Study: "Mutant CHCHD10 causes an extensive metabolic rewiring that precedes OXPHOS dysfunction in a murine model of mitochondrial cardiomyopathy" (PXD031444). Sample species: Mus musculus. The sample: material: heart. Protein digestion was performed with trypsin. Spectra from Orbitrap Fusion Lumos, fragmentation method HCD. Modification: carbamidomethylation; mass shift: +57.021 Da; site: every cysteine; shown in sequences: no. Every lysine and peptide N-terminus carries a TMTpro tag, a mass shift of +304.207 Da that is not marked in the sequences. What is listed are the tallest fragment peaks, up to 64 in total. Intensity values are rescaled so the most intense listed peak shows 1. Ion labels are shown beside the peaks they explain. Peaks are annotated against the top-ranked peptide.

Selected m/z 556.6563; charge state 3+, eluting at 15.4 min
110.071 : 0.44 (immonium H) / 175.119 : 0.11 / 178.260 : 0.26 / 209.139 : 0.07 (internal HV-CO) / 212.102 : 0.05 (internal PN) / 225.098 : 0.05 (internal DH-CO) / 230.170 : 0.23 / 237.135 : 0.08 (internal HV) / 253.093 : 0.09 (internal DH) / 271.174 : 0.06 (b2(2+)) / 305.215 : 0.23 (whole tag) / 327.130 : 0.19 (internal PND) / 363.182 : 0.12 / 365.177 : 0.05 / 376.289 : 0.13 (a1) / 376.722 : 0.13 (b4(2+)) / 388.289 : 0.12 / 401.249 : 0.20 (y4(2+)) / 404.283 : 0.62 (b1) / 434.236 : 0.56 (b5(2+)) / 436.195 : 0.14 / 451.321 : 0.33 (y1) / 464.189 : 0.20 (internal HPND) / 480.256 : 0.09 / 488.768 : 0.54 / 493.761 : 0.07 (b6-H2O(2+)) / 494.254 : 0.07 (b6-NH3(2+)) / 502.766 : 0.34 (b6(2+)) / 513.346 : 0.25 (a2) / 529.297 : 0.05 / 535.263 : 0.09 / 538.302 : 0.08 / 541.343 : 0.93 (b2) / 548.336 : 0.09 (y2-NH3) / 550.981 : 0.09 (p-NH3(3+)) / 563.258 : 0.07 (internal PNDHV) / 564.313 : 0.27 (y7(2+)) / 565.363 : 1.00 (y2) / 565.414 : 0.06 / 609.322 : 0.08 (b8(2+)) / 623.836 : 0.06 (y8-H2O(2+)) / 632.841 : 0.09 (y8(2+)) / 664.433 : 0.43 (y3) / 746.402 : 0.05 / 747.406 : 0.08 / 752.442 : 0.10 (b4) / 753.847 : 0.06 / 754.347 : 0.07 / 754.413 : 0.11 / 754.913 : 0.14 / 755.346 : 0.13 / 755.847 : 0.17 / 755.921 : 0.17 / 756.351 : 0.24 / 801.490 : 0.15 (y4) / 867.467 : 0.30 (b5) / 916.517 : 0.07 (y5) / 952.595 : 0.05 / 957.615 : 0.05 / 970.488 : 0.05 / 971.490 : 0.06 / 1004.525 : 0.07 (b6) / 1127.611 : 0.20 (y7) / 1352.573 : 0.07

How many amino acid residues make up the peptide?
Residue count: 9.

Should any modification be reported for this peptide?
Negative.

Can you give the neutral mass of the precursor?
The neutral mass is 1666.947 Da, from (m/z − 1.00728) × 3.

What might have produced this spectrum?
VHPNDHVNK
Match confidence: near certain, 99%
Also possible: none close

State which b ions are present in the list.
b1, b2, b4, b5, b6 and b8.

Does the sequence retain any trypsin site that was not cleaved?
Zero missed sites.

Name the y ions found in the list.
y1, y2, y3, y4, y5, y7 and y8.